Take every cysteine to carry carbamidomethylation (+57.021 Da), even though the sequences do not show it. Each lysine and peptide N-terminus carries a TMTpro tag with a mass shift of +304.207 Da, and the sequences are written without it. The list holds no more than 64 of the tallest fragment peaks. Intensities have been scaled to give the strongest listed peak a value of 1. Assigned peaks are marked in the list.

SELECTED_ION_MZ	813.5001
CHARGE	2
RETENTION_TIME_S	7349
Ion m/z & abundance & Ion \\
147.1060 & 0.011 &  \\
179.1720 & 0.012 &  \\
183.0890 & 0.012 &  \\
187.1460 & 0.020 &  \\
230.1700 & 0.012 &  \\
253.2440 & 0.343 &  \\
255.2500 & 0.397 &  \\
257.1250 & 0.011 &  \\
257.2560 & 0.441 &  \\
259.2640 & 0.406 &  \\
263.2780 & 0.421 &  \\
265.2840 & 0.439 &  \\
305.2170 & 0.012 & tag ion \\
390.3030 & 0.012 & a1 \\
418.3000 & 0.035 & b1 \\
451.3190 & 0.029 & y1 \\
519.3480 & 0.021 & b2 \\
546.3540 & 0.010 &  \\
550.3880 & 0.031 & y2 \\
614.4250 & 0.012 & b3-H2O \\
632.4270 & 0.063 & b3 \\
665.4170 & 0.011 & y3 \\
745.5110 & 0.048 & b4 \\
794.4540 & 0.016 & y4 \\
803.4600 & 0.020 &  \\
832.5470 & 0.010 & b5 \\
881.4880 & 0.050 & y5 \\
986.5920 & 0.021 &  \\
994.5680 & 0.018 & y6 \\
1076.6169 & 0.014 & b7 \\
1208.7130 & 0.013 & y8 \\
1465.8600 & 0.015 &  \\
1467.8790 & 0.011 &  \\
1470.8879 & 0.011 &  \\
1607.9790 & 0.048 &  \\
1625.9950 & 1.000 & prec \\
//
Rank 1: LTLISEDVK
Conf.: 90%
Elemental formula: C61[13C]14H130N12[15N]4O22
Matched intensity: 34%
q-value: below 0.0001
Precursor neutral mass: 1624.986 Da
Stretches of unproven order: none

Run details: Species of origin: Cricetulus griseus. Recorded for this sample: run type: fraction series; strain: CHO-K1 GS; material: cells; extract: tryptic peptides, high pH reversed-phase fraction; fraction: fraction 3. Digestion of the proteins employed trypsin. The mass spectrometer was timsTOF Pro.